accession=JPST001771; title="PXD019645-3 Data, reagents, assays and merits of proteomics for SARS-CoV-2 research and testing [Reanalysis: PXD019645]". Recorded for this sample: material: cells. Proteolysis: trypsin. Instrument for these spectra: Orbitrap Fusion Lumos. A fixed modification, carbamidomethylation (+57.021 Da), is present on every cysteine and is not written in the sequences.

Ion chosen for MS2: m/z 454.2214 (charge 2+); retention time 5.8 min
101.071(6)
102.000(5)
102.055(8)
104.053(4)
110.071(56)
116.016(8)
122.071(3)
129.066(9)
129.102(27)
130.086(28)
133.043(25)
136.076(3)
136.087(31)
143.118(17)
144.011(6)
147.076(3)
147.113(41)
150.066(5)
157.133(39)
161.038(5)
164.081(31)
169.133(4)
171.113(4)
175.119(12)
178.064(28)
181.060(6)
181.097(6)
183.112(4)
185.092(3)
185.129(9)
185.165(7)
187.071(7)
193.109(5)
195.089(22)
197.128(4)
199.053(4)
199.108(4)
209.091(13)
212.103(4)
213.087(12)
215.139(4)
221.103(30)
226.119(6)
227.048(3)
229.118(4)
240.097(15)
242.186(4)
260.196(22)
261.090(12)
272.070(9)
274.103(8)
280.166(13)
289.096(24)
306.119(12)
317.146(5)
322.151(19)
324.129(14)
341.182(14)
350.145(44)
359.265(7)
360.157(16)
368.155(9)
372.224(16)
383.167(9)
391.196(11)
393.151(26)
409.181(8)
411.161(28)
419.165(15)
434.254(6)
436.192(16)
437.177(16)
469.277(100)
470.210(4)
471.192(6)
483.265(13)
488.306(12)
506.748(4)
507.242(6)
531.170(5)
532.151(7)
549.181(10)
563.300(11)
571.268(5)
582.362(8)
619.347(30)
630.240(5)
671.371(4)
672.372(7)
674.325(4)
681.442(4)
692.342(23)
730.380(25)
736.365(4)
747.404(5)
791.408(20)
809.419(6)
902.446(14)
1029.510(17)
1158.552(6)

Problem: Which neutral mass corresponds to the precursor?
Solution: That works out to 906.428 Da: (m/z − 1.00728) × 2.

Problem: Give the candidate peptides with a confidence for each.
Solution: CQMEVIK 0.99

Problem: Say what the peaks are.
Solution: y1 147.113 | y5 619.347 | y1-NH3 130.086 | y1-H2O 129.102 | a1 133.043 | y6-NH3 730.380 | b2 289.096 | y2 260.196 | y4 488.306 | b4 549.181 | b2-NH3 272.070 | imm. E 102.055 | b4-NH3 532.151 | y3 359.265 | imm. Q 101.071 | b4-H2O 531.170 | b5-H2O 630.240 | y6 747.404 | y2-H2O 242.186 | imm. M 104.053

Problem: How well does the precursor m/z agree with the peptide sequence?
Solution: Calculated m/z 454.2224 implies an error of -2.3 ppm.

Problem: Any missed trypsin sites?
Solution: No.